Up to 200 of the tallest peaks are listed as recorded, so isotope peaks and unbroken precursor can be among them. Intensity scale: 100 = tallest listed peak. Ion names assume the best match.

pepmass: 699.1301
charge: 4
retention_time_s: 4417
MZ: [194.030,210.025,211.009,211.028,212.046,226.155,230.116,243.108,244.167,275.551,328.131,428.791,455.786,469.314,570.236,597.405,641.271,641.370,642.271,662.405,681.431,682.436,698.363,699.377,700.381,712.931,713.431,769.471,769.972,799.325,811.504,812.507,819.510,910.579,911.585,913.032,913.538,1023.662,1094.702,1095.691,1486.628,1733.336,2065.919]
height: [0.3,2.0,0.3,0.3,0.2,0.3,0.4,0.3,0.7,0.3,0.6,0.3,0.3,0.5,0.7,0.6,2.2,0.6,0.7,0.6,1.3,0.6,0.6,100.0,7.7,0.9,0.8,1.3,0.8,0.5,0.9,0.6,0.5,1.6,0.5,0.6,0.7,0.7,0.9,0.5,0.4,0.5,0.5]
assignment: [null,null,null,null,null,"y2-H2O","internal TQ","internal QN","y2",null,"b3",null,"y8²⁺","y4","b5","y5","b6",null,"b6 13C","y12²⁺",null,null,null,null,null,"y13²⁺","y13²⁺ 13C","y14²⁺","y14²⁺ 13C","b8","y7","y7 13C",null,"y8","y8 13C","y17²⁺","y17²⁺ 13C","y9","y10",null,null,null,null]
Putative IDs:
1. C(pyrocam)ALQNAASVAGMVLTTQAIVVDKPKPK: likely

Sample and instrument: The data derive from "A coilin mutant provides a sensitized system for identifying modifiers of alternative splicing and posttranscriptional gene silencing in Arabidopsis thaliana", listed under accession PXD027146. Sample source (organism): Arabidopsis thaliana. Sample conditions: strain: Col-0; material: seedlings; time: 2 weeks old. Protein cleavage by trypsin. Instrument: Q Exactive (fragmentation by HCD).